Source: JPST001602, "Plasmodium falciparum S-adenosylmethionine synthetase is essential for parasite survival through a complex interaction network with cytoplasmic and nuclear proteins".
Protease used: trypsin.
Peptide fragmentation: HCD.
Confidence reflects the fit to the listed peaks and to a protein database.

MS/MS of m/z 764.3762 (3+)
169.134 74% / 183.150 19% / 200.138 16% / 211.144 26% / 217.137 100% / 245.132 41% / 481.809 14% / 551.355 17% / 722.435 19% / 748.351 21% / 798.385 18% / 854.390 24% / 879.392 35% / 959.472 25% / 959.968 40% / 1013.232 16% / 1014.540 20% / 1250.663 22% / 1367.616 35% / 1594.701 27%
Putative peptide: IMEPILNLC(+57.02)QSIMNDDKEK
Estimated confidence: 90%
Close rivals: none found
Mods: carbamidomethylation on C9
Calculated mass: 2290.1007 Da
Mass error: +2.6 ppm
Explained intensity: 67%
Bond coverage: 7 of 18
Precursor neutral mass: 2290.107 Da
Residues the ladder does not order: I1-M2, P4-I5, N7-L8, C9-I12, N14-K19
Fragment assignments: y6 at 748.351, y7 at 879.392, y11 at 1367.616, y13 at 1594.701, y14++ at 854.390, y16++ at 959.472, b2 at 245.132, a2 at 217.137, internal-PI-CO at 183.150, internal-PI at 211.144, internal-PILNL at 551.355, y16++ 13C at 959.968